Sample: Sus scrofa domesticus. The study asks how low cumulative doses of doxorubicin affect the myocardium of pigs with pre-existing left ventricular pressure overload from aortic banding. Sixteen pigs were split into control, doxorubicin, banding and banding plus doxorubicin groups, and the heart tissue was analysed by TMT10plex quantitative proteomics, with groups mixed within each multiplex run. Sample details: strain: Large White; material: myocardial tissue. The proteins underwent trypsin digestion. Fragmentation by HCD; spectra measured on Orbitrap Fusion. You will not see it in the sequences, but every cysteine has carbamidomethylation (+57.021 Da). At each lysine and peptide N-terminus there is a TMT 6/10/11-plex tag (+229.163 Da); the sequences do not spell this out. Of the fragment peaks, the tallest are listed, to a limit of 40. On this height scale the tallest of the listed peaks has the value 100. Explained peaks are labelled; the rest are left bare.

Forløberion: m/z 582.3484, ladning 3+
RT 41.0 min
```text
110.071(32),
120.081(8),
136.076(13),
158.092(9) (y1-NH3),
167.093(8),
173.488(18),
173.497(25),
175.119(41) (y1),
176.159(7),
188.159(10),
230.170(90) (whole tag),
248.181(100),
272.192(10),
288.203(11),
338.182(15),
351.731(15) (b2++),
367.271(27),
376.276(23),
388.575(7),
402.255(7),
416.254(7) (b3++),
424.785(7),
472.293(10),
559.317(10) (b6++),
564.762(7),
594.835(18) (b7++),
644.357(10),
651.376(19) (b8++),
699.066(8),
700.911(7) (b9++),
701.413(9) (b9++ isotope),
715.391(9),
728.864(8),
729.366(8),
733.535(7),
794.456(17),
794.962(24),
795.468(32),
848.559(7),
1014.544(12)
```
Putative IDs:
  KDEQTGAIVVAR: very high
Modified residues: only the fixed ones
Calculated mass: 1744.0249 Da
Mass error: -0.9 ppm
Backbone bonds with an ion: 7 of 11
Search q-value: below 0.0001
Precursor neutral mass: 1744.023 Da
Order taken from the database: K1-D2, Q4-G6, V10-A11
Another precursor seems to contribute: SNAAAAALDKK, charge 3, m/z 583.03; its peaks: 376.276 -> y1, 644.357 -> b5, 715.391 -> b6, 733.535 -> y2, 848.559 -> y3, 1014.544 -> b9